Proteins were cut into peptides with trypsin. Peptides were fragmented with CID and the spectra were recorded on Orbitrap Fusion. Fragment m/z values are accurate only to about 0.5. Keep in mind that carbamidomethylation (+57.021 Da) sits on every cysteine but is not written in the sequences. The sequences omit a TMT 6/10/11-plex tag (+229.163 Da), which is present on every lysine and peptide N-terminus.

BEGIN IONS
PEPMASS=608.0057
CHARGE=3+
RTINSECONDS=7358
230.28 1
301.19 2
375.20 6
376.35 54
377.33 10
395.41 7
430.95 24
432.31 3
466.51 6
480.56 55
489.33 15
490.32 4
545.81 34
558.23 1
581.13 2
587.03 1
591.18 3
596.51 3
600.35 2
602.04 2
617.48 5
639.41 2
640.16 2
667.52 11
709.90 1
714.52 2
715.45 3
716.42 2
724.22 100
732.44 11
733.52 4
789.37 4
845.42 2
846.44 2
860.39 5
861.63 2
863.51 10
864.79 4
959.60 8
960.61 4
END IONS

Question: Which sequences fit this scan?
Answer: APFPM[Oxidation]AVMDQLK, probability 0.99

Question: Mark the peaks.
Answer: 376.35 (y1), 377.33 (y1 isotope), 430.95 (b6++), 432.31 (y5++), 480.56 (b7++), 489.33 (y2), 490.32 (y2 isotope), 545.81 (b8++), 591.18 (y8++), 600.35 (y3-NH3), 617.48 (y3), 639.41 (y9++), 667.52 (b10++), 724.22 (b11++), 732.44 (y4), 733.52 (y4 isotope), 789.37 (b5), 846.44 (y5-NH3), 860.39 (b6), 863.51 (y5), 959.60 (b7), 960.61 (b7 isotope)